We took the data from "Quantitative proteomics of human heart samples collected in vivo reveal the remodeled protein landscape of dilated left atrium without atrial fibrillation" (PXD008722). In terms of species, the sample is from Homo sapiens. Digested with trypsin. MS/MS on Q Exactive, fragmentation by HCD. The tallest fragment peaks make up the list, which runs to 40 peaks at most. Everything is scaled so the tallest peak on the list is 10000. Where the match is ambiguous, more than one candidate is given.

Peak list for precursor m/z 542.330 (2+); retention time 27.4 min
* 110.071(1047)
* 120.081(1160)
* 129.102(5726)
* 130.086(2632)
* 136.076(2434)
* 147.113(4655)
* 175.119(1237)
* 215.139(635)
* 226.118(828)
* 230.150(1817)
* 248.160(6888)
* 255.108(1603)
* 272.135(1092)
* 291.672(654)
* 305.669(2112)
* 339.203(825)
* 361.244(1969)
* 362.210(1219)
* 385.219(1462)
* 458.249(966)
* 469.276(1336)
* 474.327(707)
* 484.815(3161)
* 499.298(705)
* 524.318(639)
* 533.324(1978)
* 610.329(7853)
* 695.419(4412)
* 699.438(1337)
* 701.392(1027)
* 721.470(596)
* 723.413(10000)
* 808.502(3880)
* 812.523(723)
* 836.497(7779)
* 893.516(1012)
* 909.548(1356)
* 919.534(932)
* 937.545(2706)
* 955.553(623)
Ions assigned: 147.113 y1+ +K, 248.160 y2+ +T, 361.244 y3+ +L, 474.327 y4+ +I, 699.438 y6+ +PQ, 812.523 y7+ +I, 484.815 y8++ +R, 272.135 b2+ +DR, 385.219 b3+ +I, 610.329 b5+ +PQ, 305.669 b5++, 723.413 b6+ +I, 362.210 b6++, 836.497 b7+ +L, 937.545 b8+ +T, 469.276 b8++, 129.102 y1-H2O+, 130.086 y1-NH3+, 230.150 y2-H2O+, 255.108 b2-NH3+, 919.534 b8-H2O+, 695.419 a6+, 808.502 a7+, 909.548 a8+, 533.324 parent-H2O++, 215.139 int LT, 226.118 int PQ, 339.203 int IPQ
Call: DRIPQILTK (prob. 0.99)
Modified residues: none; Molecular formula: C48H86N14O14; Backbone bonds with an ion: 7 of 8; Source protein: Damage-control phosphatase ARMT1 (ARMT1, Q9H993); Stretches of unproven order: P4-Q5